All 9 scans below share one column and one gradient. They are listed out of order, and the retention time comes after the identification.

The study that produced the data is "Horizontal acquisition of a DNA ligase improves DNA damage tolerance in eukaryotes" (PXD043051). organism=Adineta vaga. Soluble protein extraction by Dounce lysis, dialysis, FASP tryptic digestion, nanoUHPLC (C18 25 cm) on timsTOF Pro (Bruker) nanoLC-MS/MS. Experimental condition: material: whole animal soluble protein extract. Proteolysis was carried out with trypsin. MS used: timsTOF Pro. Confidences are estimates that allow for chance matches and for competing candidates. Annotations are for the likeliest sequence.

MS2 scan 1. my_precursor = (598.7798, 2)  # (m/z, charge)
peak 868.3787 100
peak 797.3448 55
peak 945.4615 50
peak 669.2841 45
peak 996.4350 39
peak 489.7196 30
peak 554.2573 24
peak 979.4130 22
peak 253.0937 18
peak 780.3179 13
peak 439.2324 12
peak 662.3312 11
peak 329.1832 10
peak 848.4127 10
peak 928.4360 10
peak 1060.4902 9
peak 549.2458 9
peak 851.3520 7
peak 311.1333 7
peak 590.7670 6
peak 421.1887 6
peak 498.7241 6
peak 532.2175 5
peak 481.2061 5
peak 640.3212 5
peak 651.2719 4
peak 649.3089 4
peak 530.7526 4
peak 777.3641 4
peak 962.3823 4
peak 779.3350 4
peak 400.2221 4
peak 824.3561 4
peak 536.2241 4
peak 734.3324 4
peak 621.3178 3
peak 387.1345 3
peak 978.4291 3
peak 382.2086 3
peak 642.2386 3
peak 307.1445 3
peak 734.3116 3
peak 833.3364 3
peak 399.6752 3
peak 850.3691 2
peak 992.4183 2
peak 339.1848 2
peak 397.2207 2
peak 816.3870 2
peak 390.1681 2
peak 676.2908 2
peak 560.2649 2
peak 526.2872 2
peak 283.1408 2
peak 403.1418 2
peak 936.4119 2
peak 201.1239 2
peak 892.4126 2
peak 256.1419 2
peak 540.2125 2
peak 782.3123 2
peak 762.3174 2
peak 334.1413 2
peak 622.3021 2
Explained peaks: 868.3787 (y7+) | 797.3448 (y6+) | 669.2841 (y5+) | 996.4350 (y8+) | 489.7196 (y8-H2O++) | 554.2573 (y4+) | 979.4130 (y8-NH3+) | 780.3179 (y6-NH3+) | 439.2324 (y3+) | 329.1832 (b3+) | 851.3520 (y7-NH3+) | 498.7241 (y8++) | 651.2719 (y5-H2O+) | 779.3350 (y6-H2O+) | 400.2221 (b4+) | 978.4291 (y8-H2O+) | 382.2086 (b4-H2O+) | 850.3691 (y7-H2O+) | 390.1681 (y6-H2O++) | 201.1239 (b2+)
What it could be:
- SLQAQDDTYR: 99%
tR = 15.8 min

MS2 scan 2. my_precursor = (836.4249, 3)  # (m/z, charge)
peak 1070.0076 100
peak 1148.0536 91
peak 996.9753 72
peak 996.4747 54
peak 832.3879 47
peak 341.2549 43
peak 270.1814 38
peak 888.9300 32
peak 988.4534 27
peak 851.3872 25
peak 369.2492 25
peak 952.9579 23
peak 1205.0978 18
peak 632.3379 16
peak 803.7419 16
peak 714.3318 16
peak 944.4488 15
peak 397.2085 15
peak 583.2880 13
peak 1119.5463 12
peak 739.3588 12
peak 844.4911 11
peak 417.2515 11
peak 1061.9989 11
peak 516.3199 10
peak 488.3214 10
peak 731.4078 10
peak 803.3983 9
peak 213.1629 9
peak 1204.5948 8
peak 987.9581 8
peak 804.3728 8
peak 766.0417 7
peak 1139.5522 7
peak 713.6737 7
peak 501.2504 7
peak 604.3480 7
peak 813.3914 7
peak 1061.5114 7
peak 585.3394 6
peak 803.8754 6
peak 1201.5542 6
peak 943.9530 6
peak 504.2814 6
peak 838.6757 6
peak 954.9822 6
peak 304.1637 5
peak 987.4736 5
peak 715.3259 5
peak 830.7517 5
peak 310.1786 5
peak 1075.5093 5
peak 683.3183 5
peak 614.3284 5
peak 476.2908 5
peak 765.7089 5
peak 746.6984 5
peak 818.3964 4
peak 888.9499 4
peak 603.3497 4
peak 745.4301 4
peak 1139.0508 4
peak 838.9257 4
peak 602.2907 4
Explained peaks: 1070.0076 (y17++) | 1148.0536 (y19++) | 996.9753 (y16++ M+1) | 996.4747 (y16++) | 832.3879 (y13++) | 341.2549 (a4+) | 270.1814 (b3+) | 888.9300 (y14++) | 988.4534 (y7+) | 851.3872 (y6+) | 369.2492 (b4+) | 952.9579 (y15++) | 1205.0978 (y20++ M+1) | 714.3318 (y5+) | 944.4488 (y15-NH3++) | 397.2085 (y3+) | 583.2880 (y4+) | 1119.5463 (y18++) | 739.3588 (y11++) | 844.4911 (b8+) | 417.2515 (int. LGVF) | 516.3199 (b5+) | 488.3214 (a5+) | 731.4078 (b7+) | 803.3983 (y20+++) | 213.1629 (b2+) | 1204.5948 (y20++) | 987.9581 (y16-NH3++) | 804.3728 (y12++ M+1) | 766.0417 (y19+++ M+1) | 1139.5522 (y19-H2O++ M+1) | 585.3394 (b6-H2O+) | 803.8754 (y12++) | 1201.5542 (y9+) | 943.9530 (y15-H2O++) | 304.1637 (int. GVF) | 987.4736 (y16-H2O++) | 830.7517 (precursor-NH3+++) | 310.1786 (y2+) | 765.7089 (y19+++) | 746.6984 (y18+++) | 888.9499 (b16-NH3++) | 603.3497 (b6+) | 1139.0508 (y19-H2O++)
What it could be:
- VLGVFSQIGELYNVHHMWSYK: 99%
tR = 81.2 min

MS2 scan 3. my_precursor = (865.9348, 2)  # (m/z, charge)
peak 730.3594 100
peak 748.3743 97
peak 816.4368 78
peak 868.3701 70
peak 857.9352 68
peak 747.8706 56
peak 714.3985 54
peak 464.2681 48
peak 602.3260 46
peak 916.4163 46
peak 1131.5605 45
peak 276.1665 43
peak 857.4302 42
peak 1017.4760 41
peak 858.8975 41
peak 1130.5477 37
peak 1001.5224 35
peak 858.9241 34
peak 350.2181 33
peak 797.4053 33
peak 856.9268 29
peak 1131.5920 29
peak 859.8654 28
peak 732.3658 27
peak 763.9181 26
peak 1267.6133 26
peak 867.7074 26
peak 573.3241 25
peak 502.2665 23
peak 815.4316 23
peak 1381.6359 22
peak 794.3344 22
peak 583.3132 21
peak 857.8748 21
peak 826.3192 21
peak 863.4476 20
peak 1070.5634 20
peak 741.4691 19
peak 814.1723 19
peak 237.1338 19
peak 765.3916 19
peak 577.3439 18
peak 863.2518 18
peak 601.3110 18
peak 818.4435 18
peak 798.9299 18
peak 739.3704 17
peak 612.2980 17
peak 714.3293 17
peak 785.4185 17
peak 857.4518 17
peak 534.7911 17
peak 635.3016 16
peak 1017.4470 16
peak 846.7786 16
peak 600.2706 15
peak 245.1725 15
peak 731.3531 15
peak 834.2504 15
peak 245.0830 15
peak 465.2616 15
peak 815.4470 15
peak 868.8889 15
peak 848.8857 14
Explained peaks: 730.3594 (y6+) | 748.3743 (y13++ M+1) | 857.9352 (precursor-NH3++ M+1) | 747.8706 (y13++) | 714.3985 (b6+) | 464.2681 (b4+) | 916.4163 (y8+) | 1131.5605 (y10+ M+1) | 276.1665 (y2+) | 857.4302 (precursor-NH3++) | 1017.4760 (y9+) | 1130.5477 (y10+) | 1001.5224 (b9+) | 350.2181 (b3+) | 797.4053 (y14++) | 856.9268 (precursor-H2O++) | 1267.6133 (y11+) | 573.3241 (a5+) | 502.2665 (y4+) | 1381.6359 (y12+) | 583.3132 (b5-H2O+) | 237.1338 (b2+) | 601.3110 (b5+) | 739.3704 (y13-NH3++) | 815.4470 (b7+)
What it could be:
- HVINHLTGEPMPETR: 99%
tR = 27.2 min

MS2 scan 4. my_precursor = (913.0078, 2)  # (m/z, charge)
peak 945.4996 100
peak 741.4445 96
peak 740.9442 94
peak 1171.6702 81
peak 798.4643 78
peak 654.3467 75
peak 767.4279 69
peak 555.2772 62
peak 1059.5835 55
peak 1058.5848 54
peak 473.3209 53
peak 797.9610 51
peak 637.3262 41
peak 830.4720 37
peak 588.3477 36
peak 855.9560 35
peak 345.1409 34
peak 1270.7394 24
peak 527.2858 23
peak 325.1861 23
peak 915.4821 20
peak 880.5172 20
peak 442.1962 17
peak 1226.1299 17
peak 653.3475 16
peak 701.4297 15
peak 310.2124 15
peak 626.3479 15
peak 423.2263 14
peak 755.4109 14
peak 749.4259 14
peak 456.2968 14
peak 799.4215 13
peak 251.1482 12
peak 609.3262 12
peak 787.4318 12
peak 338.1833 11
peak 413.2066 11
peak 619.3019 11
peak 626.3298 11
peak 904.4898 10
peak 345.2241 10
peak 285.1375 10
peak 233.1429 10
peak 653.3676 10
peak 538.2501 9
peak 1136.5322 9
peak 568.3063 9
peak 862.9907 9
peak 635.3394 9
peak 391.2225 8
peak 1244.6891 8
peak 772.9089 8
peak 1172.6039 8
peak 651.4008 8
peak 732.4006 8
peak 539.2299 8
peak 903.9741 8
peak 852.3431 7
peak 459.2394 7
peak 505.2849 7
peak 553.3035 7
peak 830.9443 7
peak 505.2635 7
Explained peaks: 945.4996 (y8+) | 741.4445 (y13++ M+1) | 740.9442 (y13++) | 1171.6702 (y10+) | 798.4643 (y14++ M+1) | 654.3467 (b6+) | 767.4279 (b7+) | 555.2772 (b5+) | 1059.5835 (y9+ M+1) | 1058.5848 (y9+) | 473.3209 (y4+) | 797.9610 (y14++) | 637.3262 (b6-NH3+) | 830.4720 (y7+) | 588.3477 (y5+) | 345.1409 (b3+) | 1270.7394 (y11+) | 527.2858 (a5+) | 325.1861 (int. NPL) | 880.5172 (b8+) | 442.1962 (b4+) | 701.4297 (y6+) | 310.2124 (int. PLV) | 626.3479 (a6+) | 749.4259 (b7-H2O+) | 456.2968 (y4-NH3+) | 904.4898 (precursor-NH3++) | 345.2241 (y3+) | 538.2501 (b5-NH3+)
What it could be:
- TENPLVLIDEIDKIGR: 99%
tR = 86.1 min

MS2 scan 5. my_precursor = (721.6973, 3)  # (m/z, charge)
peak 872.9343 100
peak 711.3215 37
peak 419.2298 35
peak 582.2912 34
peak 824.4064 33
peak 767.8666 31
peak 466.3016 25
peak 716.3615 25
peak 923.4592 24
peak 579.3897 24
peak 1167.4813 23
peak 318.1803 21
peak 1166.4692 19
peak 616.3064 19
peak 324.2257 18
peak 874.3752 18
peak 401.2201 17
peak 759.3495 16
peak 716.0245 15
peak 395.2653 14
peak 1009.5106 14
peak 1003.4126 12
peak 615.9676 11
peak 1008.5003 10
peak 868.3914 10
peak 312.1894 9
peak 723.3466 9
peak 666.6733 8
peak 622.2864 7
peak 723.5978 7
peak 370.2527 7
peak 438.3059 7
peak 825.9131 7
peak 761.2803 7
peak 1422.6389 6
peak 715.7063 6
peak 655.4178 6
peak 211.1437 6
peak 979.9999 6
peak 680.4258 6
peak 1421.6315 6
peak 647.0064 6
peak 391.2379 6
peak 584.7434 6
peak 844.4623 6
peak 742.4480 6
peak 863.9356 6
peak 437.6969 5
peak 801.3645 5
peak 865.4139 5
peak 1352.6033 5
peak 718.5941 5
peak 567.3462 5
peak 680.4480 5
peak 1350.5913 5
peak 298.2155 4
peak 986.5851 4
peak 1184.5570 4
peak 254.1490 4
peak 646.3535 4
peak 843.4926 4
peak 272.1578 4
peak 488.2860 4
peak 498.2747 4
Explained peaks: 872.9343 (y15++) | 711.3215 (y12++) | 419.2298 (b4+) | 824.4064 (y14++) | 767.8666 (y13++) | 466.3016 (int. PLLAA) | 716.3615 (precursor-NH3+++ M+1) | 923.4592 (y16++) | 579.3897 (int. PLLAAI) | 1167.4813 (y9+ M+1) | 318.1803 (b3+) | 1166.4692 (y9+) | 324.2257 (int. PLL) | 874.3752 (y7+) | 401.2201 (b4-H2O+) | 759.3495 (y6+) | 716.0245 (precursor-NH3+++) | 395.2653 (int. PLLA) | 1003.4126 (y8+) | 1008.5003 (y18++) | 312.1894 (int. LTP) | 622.2864 (y5+) | 1422.6389 (y12+ M+1) | 715.7063 (precursor-H2O+++) | 211.1437 (int. PL) | 979.9999 (y17++) | 1421.6315 (y12+) | 742.4480 (b7+) | 863.9356 (y15-H2O++) | 437.6969 (y7++) | 1350.5913 (y11+) | 498.2747 (b5-H2O+)
What it could be:
- FGLTPLLAAIYEDHTDC[+57.0215]VK: 99%
tR = 84.6 min

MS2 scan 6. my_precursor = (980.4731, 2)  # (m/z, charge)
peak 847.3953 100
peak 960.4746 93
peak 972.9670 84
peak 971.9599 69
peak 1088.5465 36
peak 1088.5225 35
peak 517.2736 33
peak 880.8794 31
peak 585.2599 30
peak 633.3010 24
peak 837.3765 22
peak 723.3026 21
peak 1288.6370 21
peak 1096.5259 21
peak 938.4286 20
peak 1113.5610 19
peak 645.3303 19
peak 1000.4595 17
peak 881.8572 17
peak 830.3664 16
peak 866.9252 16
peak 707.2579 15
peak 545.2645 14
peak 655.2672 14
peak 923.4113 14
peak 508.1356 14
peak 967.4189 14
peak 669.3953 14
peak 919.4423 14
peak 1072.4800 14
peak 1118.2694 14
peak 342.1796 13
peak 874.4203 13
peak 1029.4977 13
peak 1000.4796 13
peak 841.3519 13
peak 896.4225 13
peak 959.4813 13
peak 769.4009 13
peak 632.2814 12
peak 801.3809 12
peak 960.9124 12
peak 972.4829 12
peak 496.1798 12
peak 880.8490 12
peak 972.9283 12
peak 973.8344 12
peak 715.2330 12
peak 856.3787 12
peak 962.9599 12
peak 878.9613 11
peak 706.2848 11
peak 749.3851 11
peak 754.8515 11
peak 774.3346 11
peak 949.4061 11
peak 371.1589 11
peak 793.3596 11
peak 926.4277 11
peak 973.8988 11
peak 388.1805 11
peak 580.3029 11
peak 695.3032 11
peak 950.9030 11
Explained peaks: 847.3953 (y7+) | 960.4746 (y8+) | 971.9599 (precursor-NH3++) | 1088.5225 (y9+) | 517.2736 (y4+) | 585.2599 (b5+) | 1288.6370 (y11+) | 1096.5259 (b10-NH3+) | 1113.5610 (b10+) | 1000.4595 (b9+) | 830.3664 (y7-NH3+) | 866.9252 (y15++) | 655.2672 (b6-NH3+) | 342.1796 (b3+) | 801.3809 (y14-NH3++)
What it could be:
- NLNNESSIQLNTDDLNR: 99%
tR = 48.3 min

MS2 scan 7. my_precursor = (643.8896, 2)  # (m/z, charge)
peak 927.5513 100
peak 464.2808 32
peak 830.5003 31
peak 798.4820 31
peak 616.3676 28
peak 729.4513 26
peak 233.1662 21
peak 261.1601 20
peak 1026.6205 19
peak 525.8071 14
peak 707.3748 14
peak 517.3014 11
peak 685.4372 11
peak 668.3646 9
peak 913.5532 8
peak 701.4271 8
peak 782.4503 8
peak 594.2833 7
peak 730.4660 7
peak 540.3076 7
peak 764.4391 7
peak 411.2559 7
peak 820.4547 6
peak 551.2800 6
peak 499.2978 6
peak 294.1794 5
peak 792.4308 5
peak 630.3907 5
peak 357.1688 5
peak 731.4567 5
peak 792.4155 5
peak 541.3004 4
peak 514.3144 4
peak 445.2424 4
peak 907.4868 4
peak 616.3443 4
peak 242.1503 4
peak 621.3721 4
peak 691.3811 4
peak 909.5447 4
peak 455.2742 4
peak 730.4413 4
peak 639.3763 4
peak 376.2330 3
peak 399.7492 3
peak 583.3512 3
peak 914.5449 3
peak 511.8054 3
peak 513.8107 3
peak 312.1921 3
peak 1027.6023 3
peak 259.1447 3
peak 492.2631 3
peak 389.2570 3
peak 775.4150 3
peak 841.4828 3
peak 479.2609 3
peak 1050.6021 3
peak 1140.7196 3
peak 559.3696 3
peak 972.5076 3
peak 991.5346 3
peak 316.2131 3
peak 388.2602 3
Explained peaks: 927.5513 (y8+) | 464.2808 (y8++) | 830.5003 (y7+) | 616.3676 (y5+) | 729.4513 (y6+) | 233.1662 (a2+) | 261.1601 (b2+) | 1026.6205 (y9+) | 517.3014 (y4+) | 668.3646 (int. PTIVEQ) | 540.3076 (int. PTIVE) | 294.1794 (int. PTI-H2O) | 242.1503 (int. QL) | 909.5447 (y8-H2O+) | 455.2742 (y8-H2O++) | 513.8107 (y9++) | 312.1921 (int. PTI) | 388.2602 (y3+)
What it could be:
- FLVPTIVEQLK: 99%
tR = 77.0 min

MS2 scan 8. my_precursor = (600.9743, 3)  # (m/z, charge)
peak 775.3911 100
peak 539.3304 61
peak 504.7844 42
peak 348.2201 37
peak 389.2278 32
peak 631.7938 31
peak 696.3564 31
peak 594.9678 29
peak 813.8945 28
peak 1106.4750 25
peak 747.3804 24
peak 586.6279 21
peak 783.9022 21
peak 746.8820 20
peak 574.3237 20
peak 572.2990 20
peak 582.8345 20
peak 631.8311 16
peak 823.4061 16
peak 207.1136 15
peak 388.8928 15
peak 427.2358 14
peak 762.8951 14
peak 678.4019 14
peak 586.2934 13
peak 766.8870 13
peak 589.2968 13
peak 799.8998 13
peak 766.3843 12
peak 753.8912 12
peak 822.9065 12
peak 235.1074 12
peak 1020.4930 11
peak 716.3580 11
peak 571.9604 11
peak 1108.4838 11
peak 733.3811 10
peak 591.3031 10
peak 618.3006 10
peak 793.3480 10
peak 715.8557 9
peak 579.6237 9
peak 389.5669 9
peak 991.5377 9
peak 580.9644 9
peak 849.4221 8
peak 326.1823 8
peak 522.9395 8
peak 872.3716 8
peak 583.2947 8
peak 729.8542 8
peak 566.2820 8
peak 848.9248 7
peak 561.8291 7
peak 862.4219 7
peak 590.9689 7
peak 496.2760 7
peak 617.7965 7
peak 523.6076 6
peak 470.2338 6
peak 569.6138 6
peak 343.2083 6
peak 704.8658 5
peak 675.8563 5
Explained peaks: 775.3911 (y14-NH3++) | 539.3304 (y5+) | 504.7844 (y9++) | 348.2201 (y6++) | 631.7938 (b11++) | 696.3564 (y12-NH3++) | 594.9678 (precursor-H2O+++) | 813.8945 (b15++) | 1106.4750 (b10+) | 747.3804 (y13-NH3++ M+1) | 783.9022 (y14++) | 746.8820 (y13-NH3++) | 574.3237 (y10-NH3++) | 572.2990 (y15+++ M+1) | 582.8345 (y10++) | 631.8311 (y11-NH3++) | 207.1136 (a2+) | 678.4019 (y6-NH3+) | 235.1074 (b2+) | 571.9604 (y15+++) | 793.3480 (b7+) | 991.5377 (y9-NH3+) | 849.4221 (y15-NH3++ M+1) | 326.1823 (y3-NH3+) | 522.9395 (y14+++) | 729.8542 (b13++) | 848.9248 (y15-NH3++) | 496.2760 (y9-NH3++) | 470.2338 (int. DRPT) | 343.2083 (y3+) | 704.8658 (y12++)
What it could be:
- SFGTEDRPTDRPVPAR: 99%
tR = 20.9 min

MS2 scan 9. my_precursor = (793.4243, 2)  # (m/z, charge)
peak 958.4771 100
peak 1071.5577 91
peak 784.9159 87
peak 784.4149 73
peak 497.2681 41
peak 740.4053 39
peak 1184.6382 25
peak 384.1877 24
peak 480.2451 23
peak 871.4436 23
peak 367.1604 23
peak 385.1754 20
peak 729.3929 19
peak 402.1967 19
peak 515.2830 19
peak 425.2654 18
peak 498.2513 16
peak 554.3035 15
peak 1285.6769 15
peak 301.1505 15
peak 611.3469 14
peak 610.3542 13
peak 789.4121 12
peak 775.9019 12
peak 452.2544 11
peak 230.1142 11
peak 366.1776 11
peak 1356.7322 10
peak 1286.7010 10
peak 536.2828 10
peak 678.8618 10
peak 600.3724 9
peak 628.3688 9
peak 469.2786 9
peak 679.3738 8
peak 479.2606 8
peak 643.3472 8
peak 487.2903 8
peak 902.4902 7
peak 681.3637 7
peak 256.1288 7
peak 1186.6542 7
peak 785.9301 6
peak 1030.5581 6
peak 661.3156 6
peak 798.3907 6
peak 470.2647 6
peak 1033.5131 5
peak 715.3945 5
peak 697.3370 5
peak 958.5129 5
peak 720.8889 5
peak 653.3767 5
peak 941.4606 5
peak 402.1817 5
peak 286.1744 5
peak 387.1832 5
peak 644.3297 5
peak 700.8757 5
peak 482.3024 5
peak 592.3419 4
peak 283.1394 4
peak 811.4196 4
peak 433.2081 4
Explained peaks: 958.4771 (y8+) | 1071.5577 (y9+) | 784.9159 (precursor-NH3++) | 784.4149 (precursor-H2O++) | 497.2681 (b5-H2O+) | 740.4053 (y6+) | 1184.6382 (y10+) | 384.1877 (b4-H2O+) | 871.4436 (y7+) | 385.1754 (b4-NH3+) | 729.3929 (y13++) | 402.1967 (b4+) | 515.2830 (b5+) | 425.2654 (y3+) | 498.2513 (b5-NH3+) | 554.3035 (y4+) | 1285.6769 (y11+) | 301.1505 (b3+) | 611.3469 (b6-NH3+) | 610.3542 (b6-H2O+) | 230.1142 (b2+) | 366.1776 (int. VEH) | 1356.7322 (y12+) | 536.2828 (y9++) | 678.8618 (y12++) | 600.3724 (a6+) | 628.3688 (b6+) | 479.2606 (int. VEHL) | 643.3472 (y11++) | 487.2903 (a5+) | 715.3945 (b7+) | 720.8889 (y13-NH3++) | 653.3767 (y5+) | 941.4606 (y8-NH3+) | 286.1744 (int. ATI) | 283.1394 (b3-H2O+)
What it could be:
- QTATIISMSVEHLR: 99%
Further peaks fit a co-eluting peptide: ADLEQQIKDLEER, charge 2, m/z 793.91; its peaks: 661.3156 (y5+) | 789.4121 (y6+) | 902.4902 (y7+) | 1030.5581 (y8+)
tR = 50.4 min